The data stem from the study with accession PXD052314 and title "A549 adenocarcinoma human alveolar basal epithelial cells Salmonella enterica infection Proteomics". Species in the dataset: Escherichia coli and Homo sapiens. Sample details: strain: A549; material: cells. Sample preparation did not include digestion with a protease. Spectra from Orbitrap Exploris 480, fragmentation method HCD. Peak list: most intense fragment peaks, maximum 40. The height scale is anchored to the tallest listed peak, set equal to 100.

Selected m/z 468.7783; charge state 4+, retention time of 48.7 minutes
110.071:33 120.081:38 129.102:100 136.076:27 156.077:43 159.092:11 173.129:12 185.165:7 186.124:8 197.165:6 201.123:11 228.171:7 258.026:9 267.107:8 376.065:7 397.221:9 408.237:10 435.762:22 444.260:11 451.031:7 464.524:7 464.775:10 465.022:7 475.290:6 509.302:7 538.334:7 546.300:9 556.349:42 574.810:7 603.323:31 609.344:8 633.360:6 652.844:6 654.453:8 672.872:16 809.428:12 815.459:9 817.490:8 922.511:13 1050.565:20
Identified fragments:
ion	m/z
y4	475.290
y11++	652.844
precursor-NH3++++	464.524
W immonium	159.092
precursor-NH3++++ isotope	464.775
precursor-NH3++++ 2nd isotope	465.022
Candidate peptides: {"KLVKVWNLANCKLKTN": "low, 60%"}
Measured neutral mass: 1871.084 Da